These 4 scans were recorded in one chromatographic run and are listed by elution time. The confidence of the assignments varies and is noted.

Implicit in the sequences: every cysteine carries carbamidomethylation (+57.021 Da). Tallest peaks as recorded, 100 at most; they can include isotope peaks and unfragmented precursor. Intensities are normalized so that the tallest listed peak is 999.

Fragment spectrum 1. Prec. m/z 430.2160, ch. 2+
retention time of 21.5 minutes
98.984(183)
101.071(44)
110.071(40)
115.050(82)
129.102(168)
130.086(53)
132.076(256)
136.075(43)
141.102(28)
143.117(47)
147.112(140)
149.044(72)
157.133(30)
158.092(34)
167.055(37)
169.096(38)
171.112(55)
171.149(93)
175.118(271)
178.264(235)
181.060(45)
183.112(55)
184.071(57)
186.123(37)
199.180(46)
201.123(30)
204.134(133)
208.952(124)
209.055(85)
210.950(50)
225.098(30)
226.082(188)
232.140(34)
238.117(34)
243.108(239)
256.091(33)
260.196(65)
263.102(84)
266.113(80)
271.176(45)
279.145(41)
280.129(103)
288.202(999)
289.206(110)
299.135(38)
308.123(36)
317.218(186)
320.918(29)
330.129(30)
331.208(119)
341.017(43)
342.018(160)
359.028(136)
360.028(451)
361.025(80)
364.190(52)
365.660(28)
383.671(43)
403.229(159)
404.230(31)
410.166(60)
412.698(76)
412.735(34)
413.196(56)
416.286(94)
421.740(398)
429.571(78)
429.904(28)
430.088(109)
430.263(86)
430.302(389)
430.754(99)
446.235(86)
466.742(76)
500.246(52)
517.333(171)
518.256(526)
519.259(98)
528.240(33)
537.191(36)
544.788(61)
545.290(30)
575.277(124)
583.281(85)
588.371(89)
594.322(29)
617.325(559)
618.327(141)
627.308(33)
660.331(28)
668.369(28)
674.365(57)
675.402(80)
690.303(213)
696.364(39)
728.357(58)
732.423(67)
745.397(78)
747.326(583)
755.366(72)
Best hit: NQVDDIR (prob. 99%)
PTMs: none
Precursor mass error: -2.4 ppm
Bond coverage: 5 of 6
Observed mass: 858.417 Da
Identified fragments: 175.118 y(1), 288.202 y(2), 403.229 y(3), 518.256 y(4), 617.325 y(5), 243.108 b(2), 158.092 y(1)-NH3, 271.176 y(2)-NH3, 500.246 y(4)-H2O, 728.357 y(6)-NH3, 364.190 y(6)-H2O^2, 225.098 b(2)-H2O, 226.082 b(2)-NH3, 330.129 internal VDD, 101.071 imm Q, 289.206 y(2) 13C, 404.230 y(3) 13C, 519.259 y(4) 13C, 618.327 y(5) 13C
Looks chimeric with: QGSATVGLK (2+), giving 147.112 y(1), 260.196 y(2), 317.218 y(3), 416.286 y(4), 517.333 y(5), 588.371 y(6), 675.402 y(7), 732.423 y(8)

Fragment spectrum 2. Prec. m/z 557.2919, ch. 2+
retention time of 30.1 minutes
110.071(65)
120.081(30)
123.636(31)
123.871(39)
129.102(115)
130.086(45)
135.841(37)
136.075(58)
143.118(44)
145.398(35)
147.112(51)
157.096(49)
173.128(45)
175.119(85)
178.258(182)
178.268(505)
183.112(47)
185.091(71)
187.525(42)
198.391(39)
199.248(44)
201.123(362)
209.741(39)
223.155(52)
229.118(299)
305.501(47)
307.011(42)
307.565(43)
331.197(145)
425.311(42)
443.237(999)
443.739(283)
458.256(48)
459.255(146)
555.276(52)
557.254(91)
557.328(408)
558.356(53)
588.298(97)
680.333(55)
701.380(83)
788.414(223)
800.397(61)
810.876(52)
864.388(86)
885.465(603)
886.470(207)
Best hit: VEPSLEGAPSK (prob. 99%)
PTMs: none
Precursor mass error: -1.9 ppm
Bond coverage: 7 of 10
Observed mass: 1112.569 Da
Identified fragments: 147.112 y(1), 331.197 y(3), 459.255 y(5), 588.298 y(6), 701.380 y(7), 788.414 y(8), 885.465 y(9), 443.237 y(9)^2, 229.118 b(2), 129.102 y(1)-H2O, 130.086 y(1)-NH3, 201.123 a(2), 157.096 internal PS-CO, 185.091 internal PS, 555.276 internal PSLEGA, 443.739 y(9)^2 13C, 886.470 y(9) 13C

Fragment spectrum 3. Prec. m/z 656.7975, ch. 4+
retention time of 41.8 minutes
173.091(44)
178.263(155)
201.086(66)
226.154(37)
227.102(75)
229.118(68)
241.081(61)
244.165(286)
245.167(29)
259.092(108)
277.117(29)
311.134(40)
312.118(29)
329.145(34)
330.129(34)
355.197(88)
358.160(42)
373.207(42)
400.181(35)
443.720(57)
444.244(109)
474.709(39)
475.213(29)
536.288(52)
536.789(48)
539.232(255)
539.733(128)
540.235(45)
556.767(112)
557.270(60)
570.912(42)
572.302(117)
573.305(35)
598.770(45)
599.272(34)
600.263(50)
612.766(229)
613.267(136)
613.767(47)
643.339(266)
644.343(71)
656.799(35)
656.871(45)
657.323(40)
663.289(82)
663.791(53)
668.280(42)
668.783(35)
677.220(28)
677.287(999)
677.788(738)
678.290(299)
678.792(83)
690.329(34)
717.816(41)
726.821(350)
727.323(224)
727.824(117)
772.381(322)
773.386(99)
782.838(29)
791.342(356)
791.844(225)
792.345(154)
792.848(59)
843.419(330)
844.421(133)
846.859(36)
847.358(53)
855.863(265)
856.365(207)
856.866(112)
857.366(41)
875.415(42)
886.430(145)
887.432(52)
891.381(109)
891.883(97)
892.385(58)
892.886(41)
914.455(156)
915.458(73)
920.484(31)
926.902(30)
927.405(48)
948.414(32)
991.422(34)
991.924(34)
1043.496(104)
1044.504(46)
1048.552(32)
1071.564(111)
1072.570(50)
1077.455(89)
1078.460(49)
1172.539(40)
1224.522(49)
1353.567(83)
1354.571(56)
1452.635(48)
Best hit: RPSPHDEEEFEVEEAAEAQAEPK (prob. 99%)
PTMs: none
Precursor mass error: -2.5 ppm
Bond coverage: 15 of 22
Observed mass: 2623.161 Da
Identified fragments: 244.165 y(2), 373.207 y(3), 444.244 y(4), 572.302 y(5), 643.339 y(6), 772.381 y(7), 843.419 y(8), 914.455 y(9), 1043.496 y(10), 1172.539 y(11), 690.329 b(6), 948.414 b(8), 474.709 b(8)^2, 1077.455 b(9), 539.232 b(9)^2, 1224.522 b(10), 612.766 b(10)^2, 1353.567 b(11), 677.287 b(11)^2, 1452.635 b(12), 726.821 b(12)^2, 791.342 b(13)^2, 855.863 b(14)^2, 570.912 b(14)^3, 891.381 b(15)^2, 926.902 b(16)^2, 991.422 b(17)^2, 226.154 y(2)-H2O, 355.197 y(3)-H2O, 668.280 b(11)-H2O^2, 717.816 b(12)-H2O^2, 846.859 b(14)-H2O^2, 847.358 b(14)-NH3^2, 656.799 p^4, 173.091 internal EA-CO, 201.086 internal EA, 227.102 internal EP, 229.118 internal EV, 241.081 internal EE-H2O, 259.092 internal EE, 277.117 internal EF, 311.134 internal EAQ-H2O, 312.118 internal EEA-H2O, 329.145 internal EAQ, 330.129 internal EEA, 358.160 internal EVE, 400.181 internal AEAQ, 245.167 y(2) 13C, 475.213 b(8)^2 13C, 539.733 b(9)^2 13C, 540.235 b(9)^2 13C2, 573.305 y(5) 13C, 613.267 b(10)^2 13C, 613.767 b(10)^2 13C2, 644.343 y(6) 13C, 668.783 b(11)-H2O^2 13C, 677.788 b(11)^2 13C, 678.290 b(11)^2 13C2, 678.792 b(11)^2 13C3, 727.323 b(12)^2 13C, 727.824 b(12)^2 13C2, 773.386 y(7) 13C, 791.844 b(13)^2 13C, 792.345 b(13)^2 13C2, 792.848 b(13)^2 13C3, 844.421 y(8) 13C, 856.365 b(14)^2 13C, 856.866 b(14)^2 13C2, 857.366 b(14)^2 13C3, 891.883 b(15)^2 13C, 892.385 b(15)^2 13C2, 892.886 b(15)^2 13C3, 915.458 y(9) 13C, 927.405 b(16)^2 13C, 991.924 b(17)^2 13C, 1044.504 y(10) 13C, 1078.460 b(9) 13C, 1354.571 b(11) 13C

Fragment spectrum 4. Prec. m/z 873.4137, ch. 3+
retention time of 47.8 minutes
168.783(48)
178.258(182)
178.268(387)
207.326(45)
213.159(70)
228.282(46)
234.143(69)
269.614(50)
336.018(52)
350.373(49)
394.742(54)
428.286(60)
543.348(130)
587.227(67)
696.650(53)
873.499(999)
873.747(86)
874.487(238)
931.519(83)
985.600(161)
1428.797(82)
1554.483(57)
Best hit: IGDGEDDETEEGTGDISQVKPVLSK (prob. 60%) or anything else (prob. 40%)
Observed mass: 2617.219 Da
Identified fragments: 234.143 y(2), 543.348 y(5), 985.600 y(9), 1428.797 y(14), 587.227 b(6), 428.286 y(4)-H2O

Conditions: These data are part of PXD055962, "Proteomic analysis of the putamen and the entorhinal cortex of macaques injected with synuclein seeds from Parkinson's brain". Putamen and entorhinal cortex patches lysed in RIPA; 5 µg protein short SDS-PAGE, in-gel trypsin digestion, peptide extraction; label-free LC-MS/MS on Orbitrap Fusion Lumos. Conditions of this sample: organism: Papio (baboon). The peptides result from digestion with trypsin. Instrument and fragmentation method: Orbitrap Fusion Lumos, HCD.